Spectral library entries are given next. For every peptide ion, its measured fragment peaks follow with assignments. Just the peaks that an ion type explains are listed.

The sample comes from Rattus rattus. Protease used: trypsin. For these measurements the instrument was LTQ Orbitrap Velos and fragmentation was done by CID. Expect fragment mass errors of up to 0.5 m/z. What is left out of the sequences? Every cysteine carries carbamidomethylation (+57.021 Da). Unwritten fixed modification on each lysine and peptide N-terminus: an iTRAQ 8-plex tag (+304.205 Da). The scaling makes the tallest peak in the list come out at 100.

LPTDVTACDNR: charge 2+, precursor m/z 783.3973
289.21 / 8 "y_2", 390.38 / 7 "a_1", 418.36 / 40 "b_1", 419.34 / 4 "b_1 isotope",
564.23 / 2 "y_4", 731.50 / 9 "b_4", 732.57 / 2 "b_4 isotope", 736.37 / 4 "y_6",
737.34 / 1 "y_6 isotope", 830.57 / 2 "b_5", 835.49 / 16 "y_7", 836.55 / 4 "y_7 isotope",
950.46 / 2 "y_8", 1130.53 / 3 "y_10-H2O", 1131.51 / 4 "y_10-NH3", 1132.56 / 1 "y_10-NH3 isotope",
1148.53 / 100 "y_10", 1149.51 / 45 "y_10 isotope", 1277.64 / 9 "b_9", 1278.62 / 4 "b_9 isotope"
Confidence: 99%

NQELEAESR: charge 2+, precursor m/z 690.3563
262.16 / 92 "y_2", 419.31 / 44 "b_1", 420.36 / 15 "b_1 isotope", 462.28 / 62 "y_4",
547.30 / 33 "b_2", 548.30 / 13 "b_2 isotope", 591.32 / 33 "y_5", 648.52 / 38 "a_3",
704.39 / 52 "y_6", 705.49 / 18 "y_6 isotope", 789.57 / 28 "b_4", 833.47 / 37 "y_7",
918.55 / 69 "b_5", 919.51 / 28 "b_5 isotope", 944.51 / 35 "y_8-NH3", 945.55 / 18 "y_8-NH3 isotope",
961.52 / 41 "y_8", 962.54 / 16 "y_8 isotope", 989.57 / 33 "b_6", 1118.61 / 100 "b_7",
1119.60 / 45 "b_7 isotope"
Confidence: 99%

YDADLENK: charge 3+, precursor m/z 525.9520
226.15 / 4 "y_1²⁺", 283.30 / 16 "y_2²⁺", 347.87 / 7 "y_3²⁺", 385.30 / 10 "b_4²⁺",
404.41 / 10 "y_4²⁺", 441.90 / 34 "b_5²⁺", 451.39 / 42 "y_1", 452.44 / 6 "y_1 isotope",
468.31 / 18 "b_1", 469.30 / 3 "b_1 isotope", 497.34 / 11 "y_6²⁺ or b_6-H2O²⁺", 548.30 / 15 "y_2-NH3",
563.48 / 7 "b_7²⁺", 565.36 / 100 "y_2", 566.33 / 19 "y_2 isotope", 583.31 / 14 "b_2",
584.29 / 2 "b_2 isotope", 654.39 / 18 "b_3", 655.37 / 4 "b_3 isotope", 676.44 / 7 "y_3-H2O",
677.44 / 20 "y_3-NH3", 678.51 / 10 "y_3-NH3 isotope", 694.46 / 35 "y_3", 695.44 / 7 "y_3 isotope",
769.43 / 88 "b_4", 770.39 / 22 "b_4 isotope", 882.49 / 36 "b_5", 883.46 / 13 "b_5 isotope",
1011.52 / 15 "b_6", 1012.53 / 6 "b_6 isotope", 1125.55 / 2 "b_7"
Confidence: 99%